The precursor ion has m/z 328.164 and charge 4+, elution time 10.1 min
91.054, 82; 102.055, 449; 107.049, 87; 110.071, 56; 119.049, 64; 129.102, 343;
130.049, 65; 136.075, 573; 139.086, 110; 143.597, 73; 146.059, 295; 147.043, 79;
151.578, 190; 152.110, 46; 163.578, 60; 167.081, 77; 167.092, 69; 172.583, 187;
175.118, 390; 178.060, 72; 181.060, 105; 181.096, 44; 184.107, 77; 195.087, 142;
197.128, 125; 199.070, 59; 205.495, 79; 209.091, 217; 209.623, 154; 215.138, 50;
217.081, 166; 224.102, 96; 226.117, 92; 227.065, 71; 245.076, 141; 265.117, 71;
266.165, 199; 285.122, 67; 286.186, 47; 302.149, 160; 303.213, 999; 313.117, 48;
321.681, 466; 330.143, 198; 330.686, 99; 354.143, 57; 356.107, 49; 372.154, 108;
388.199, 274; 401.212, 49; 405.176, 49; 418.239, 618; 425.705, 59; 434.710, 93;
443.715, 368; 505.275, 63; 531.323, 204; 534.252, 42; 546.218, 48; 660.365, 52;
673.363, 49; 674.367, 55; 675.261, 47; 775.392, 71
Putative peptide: NKYEDEIN(+0.98)KR
Certainty: 99%
Close rivals: none close
Modified residues: deamidation on N8; Formula: C55H88N16O21; Monoisotopic mass: 1308.6310 Da; Order taken from the database: N1-K2
Assignments: 102.055 [imm E]; 136.075 [imm Y]; 143.597 [y2-NH3++]; 152.110 [y2++]; 175.118 [y1]; 209.623 [y3++]; 217.081 [int. ED-CO]; 226.117 [b2-NH3]; 227.065 [int. ED-H2O]; 245.076 [int. ED]; 266.165 [y4++]; 286.186 [y2-NH3]; 302.149 [y7+++]; 303.213 [y2]; 321.681 [y5-H2O++]; 330.686 [y5++]; 388.199 [y6++]; 401.212 [y3-NH3]; 418.239 [y3]; 443.715 [y7-H2O++]; 531.323 [y4]; 534.252 [y8++]; 660.365 [y5]; 775.392 [y6]

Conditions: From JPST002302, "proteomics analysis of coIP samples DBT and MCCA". The sample comes from Mus musculus. The sample: genotype: wild type; treatment: anti-DBT antibody pull-down. Digestion protease: trypsin. Instrument and fragmentation method: Q Exactive, HCD.